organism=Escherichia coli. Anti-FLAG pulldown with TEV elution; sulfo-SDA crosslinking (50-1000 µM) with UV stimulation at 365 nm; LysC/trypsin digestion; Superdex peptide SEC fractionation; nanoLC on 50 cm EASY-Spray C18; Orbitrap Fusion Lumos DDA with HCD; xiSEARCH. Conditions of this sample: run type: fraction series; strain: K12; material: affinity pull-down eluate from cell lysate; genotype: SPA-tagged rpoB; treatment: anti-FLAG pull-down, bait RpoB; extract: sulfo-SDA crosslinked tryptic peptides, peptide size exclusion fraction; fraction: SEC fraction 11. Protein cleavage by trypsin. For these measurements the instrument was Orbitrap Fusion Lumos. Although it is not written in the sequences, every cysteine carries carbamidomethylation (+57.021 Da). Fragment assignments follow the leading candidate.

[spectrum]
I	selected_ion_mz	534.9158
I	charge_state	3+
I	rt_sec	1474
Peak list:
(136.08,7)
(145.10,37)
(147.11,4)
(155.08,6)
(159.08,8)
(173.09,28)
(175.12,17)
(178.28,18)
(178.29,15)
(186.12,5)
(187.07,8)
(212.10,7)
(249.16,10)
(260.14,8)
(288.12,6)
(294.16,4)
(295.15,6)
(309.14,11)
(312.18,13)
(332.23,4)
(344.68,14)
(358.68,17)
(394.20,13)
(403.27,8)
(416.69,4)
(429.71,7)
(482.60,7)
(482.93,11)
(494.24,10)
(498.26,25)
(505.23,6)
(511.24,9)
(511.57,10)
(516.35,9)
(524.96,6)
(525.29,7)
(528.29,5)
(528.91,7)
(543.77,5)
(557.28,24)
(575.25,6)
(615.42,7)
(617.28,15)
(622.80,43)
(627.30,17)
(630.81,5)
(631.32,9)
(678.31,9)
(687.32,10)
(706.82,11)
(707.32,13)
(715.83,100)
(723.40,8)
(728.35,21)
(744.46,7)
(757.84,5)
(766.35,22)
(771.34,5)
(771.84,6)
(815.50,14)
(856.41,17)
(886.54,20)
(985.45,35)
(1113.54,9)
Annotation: 175.12 (y1), 312.18 (y2), 498.26 (y3), 627.30 (y4), 728.35 (y5), 856.41 (y6), 985.45 (y7), 1113.54 (y8), 557.28 (y8(2+)), 622.80 (y9(2+)), 687.32 (y10(2+)), 715.83 (y11(2+)), 766.35 (y12(2+)), 511.24 (y12(3+)), 173.09 (b2), 678.31 (y10-18(2+)), 706.82 (y11-18(2+)), 707.32 (y11-17(2+)), 757.84 (y12-17(2+)), 155.08 (b2-18), 212.10 (b3-18), 145.10 (a2), 528.91 (parent-18(3+)), 159.08 (int TG), 187.07 (int GE), 260.14 (int MK), 288.12 (int TGE), 511.57 (y12(3+) 13C)
ID: ATGEMKEQTEWHR
Assignment confidence: 99%
Alternative assignments: n/a
Modifications: none
Error: -0.0 ppm
Share of listed intensity explained: 62%
Backbone bonds with an ion: 12 of 12
Species: Escherichia coli
Neutral mass: 1601.726 Da
Order not shown by the fragments: none
Probable second peptide in the scan: GVHEGHVAAEVIAGKK (3+, m/z 534.63): 147.11 (y1), 294.16 (b3), 332.23 (y3), 403.27 (y4), 516.35 (y5), 615.42 (y6), 617.28 (b6), 744.46 (y7), 815.50 (y8), 886.54 (y9)